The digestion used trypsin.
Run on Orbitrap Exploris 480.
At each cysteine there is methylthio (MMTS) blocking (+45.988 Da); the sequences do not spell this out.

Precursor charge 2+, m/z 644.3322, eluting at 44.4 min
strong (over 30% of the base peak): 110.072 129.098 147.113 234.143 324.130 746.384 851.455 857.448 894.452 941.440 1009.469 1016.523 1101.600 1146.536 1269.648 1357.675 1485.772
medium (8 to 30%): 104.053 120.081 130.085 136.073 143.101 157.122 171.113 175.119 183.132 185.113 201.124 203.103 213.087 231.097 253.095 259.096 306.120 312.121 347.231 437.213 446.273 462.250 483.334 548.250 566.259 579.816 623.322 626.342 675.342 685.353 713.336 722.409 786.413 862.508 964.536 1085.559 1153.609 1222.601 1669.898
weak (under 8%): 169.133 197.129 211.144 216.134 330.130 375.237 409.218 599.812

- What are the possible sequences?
  1. EGHLEFIDISK, very strong, 99%

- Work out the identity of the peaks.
  110.072 (imm. H); 120.081 (imm. F); 130.085 (y1-NH3); 147.113 (y1); 216.134 (y2-H2O); 234.143 (y2); 306.120 (b3-H2O); 324.130 (b3); 347.231 (y3); 409.218 (a4); 437.213 (b4); 462.250 (y4); 548.250 (b5-H2O); 566.259 (b5); 579.816 (y10^2); 713.336 (b6); 722.409 (y6); 851.455 (y7); 941.440 (b8); 964.536 (y8); 1101.600 (y9)

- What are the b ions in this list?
  b3, b4, b5, b6 and b8.

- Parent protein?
  Glutaredoxin-1 (EOD39_14568, A0A662YMS6, Acipenser ruthenus), residues 40 to 50; number of other genes with the same peptide: 1.

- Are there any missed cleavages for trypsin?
  None present.